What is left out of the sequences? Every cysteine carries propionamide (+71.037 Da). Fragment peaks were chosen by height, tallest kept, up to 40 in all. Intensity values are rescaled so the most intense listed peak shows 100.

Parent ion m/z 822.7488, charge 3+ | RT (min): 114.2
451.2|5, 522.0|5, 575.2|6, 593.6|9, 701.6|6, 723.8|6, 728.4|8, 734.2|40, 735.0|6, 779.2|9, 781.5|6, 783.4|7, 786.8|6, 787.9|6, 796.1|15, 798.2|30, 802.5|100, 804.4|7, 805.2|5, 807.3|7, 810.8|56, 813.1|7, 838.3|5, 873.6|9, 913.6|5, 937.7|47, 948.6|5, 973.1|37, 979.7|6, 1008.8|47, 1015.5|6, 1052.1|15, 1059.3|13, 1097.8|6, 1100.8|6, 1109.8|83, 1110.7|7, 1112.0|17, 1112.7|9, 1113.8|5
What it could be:
1. TFTTAAGAALDYLEKDPETNIPK [almost certain]
Modified residues: none | Error: -3.2 ppm | Bond coverage: 9 of 22 | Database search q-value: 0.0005 | Source protein: Radical SAM protein (CPZ25_007515, A0A4P9C6Y1) | Position in protein: 11-33 | Organism: Eubacterium maltosivorans | Neutral mass: 2465.225 Da
Marked peaks:
451.2|5 b4, 522.0|5 unassigned, 575.2|6 unassigned, 593.6|9 b6, 701.6|6 unassigned, 723.8|6 unassigned, 728.4|8 unassigned, 734.2|40 unassigned, 735.0|6 unassigned, 779.2|9 unassigned, 781.5|6 unassigned, 783.4|7 unassigned, 786.8|6 unassigned, 787.9|6 unassigned, 796.1|15 unassigned, 798.2|30 y7, 802.5|100 unassigned, 804.4|7 unassigned, 805.2|5 unassigned, 807.3|7 unassigned, 810.8|56 unassigned, 813.1|7 unassigned, 838.3|5 unassigned, 873.6|9 y15++, 913.6|5 y8, 937.7|47 y17++, 948.6|5 unassigned, 973.1|37 y18++, 979.7|6 unassigned, 1008.8|47 y19++, 1015.5|6 unassigned, 1052.1|15 unassigned, 1059.3|13 y20++, 1097.8|6 unassigned, 1100.8|6 unassigned, 1109.8|83 y21++, 1110.7|7 unassigned, 1112.0|17 b21++, 1112.7|9 unassigned, 1113.8|5 unassigned

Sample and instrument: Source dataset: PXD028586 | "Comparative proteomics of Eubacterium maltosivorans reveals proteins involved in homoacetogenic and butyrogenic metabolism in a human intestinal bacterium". organism=Eubacterium maltosivorans. Cells harvested at late exponential phase; in-stage-tip preparation with DTT reduction, acrylamide alkylation, on-tip trypsin digestion on C18 membranes; nanoLC-MS/MS on an LTQ-Orbitrap XL. Sample details: material: cells; time: late exponential phase. Protease used: trypsin. Precursor fragmentation: CID. Fragment masses are of low resolution, good to about 0.5 m/z.